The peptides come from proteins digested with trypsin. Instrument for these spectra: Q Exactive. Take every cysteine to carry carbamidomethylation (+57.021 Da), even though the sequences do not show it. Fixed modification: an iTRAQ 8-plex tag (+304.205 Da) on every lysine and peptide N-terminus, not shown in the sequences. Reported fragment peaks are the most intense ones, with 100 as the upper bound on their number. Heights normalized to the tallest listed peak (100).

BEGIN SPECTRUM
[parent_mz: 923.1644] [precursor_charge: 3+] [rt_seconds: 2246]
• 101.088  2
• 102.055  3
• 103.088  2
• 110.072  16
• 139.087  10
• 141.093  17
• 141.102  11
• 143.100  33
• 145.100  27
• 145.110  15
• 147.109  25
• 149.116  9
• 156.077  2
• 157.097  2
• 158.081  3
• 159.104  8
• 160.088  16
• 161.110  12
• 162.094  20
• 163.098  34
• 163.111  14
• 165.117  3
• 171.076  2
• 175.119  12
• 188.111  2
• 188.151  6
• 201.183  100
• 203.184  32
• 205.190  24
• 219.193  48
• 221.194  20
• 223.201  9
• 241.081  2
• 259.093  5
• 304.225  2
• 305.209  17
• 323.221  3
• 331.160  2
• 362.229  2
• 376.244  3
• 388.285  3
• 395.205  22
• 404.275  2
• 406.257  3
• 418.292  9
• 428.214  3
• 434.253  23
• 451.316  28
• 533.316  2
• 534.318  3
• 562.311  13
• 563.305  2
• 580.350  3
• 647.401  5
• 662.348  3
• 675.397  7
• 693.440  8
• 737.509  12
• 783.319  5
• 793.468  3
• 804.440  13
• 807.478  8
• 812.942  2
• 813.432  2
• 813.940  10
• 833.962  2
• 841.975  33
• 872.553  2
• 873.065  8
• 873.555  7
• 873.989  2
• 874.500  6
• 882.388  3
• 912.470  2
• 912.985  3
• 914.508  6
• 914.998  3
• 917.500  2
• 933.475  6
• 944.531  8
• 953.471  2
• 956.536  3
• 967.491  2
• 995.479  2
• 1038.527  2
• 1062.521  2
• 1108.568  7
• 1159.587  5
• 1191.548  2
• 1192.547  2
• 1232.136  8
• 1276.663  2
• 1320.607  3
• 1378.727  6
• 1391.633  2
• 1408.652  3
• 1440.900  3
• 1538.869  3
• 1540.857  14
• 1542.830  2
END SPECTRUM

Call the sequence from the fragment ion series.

At charge 3+, a precursor m/z of 923.1644 gives a neutral mass of 2766.471 Da.

y series | from C-terminus | start H2O + H+ (19.018):
y1 451.316: +432.298 = K(+304.21)
y2 580.350: +129.034 = E
y3 693.440: +113.090 = L/I
y4 807.478: +114.038 = N
y5 944.531: +137.053 = H
Last y ion to whole peptide (MH+): 1822.95 = a gap, not read here

b ions: N-terminus first, starting mass one proton (1.007):
b1 434.253: +433.246 = E with the terminal +304.21
b2 562.311: +128.058 = Q
b3 675.397: +113.086 = L/I
b4 804.440: +129.043 = E
b5 933.475: +129.035 = E
b6 1062.521: +129.046 = E
b7 1191.548: +129.027 = E
b8 1320.607: +129.059 = E
b9 1391.633: +71.026 = A

Across the two ladders, b 1391.633 to the complement of y 944.531: 432.32 = K(+304.21)

With a calculated mass of 2766.480 Da, EQLEEEEEAKHNLEK is the matched peptide. The mass differences alone cannot distinguish L from I.

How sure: high
Assignments: 102.055 immonium E, 110.072 immonium H, 305.209 tag ion, 406.257 a1, 434.253 b1, 451.316 y1, 534.318 a2, 562.311 b2, 580.350 y2, 647.401 a3, 675.397 b3, 693.440 y3, 804.440 b4, 807.478 y4, 912.470 b10++, 917.500 parent-NH3+++, 933.475 b5, 944.531 y5, 1038.527 y12-NH3++, 1062.521 b6, 1191.548 b7, 1192.547 b7 iso1, 1320.607 b8, 1391.633 b9